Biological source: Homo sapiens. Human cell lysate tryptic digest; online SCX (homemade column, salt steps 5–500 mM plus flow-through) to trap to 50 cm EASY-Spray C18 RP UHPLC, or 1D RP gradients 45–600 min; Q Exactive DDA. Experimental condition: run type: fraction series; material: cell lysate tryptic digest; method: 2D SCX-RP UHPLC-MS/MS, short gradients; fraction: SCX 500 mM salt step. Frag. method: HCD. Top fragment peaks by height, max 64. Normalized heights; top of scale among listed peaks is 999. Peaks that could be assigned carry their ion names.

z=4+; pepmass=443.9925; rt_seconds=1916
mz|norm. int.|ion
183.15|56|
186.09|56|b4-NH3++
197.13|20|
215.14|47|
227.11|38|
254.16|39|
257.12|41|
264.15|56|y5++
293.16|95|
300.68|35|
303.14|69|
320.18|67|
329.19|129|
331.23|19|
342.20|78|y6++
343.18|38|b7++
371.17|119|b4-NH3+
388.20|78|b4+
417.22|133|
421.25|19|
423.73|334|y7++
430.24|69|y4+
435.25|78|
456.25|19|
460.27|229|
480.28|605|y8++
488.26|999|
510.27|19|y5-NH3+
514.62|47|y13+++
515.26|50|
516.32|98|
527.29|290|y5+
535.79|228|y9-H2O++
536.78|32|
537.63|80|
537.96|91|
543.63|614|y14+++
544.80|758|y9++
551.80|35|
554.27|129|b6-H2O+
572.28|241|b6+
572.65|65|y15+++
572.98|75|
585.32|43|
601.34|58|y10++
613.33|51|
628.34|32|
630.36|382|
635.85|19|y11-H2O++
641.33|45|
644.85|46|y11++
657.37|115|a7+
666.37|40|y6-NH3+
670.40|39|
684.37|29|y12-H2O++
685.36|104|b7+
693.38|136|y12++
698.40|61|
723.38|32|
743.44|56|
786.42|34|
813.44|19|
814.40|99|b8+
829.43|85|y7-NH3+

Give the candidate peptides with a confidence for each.
  GSSRPSIEIYRPPASR | very strong
Probable second peptide in the scan: RPYAPINANAIK/3 at m/z 443.26, with b2+ 254.16, y3+ 331.23, b3+ 417.22, b4+ 488.26, y5+ 516.32, b5+ 585.32, y6+ 630.36, b6+ 698.40, y7+ 743.44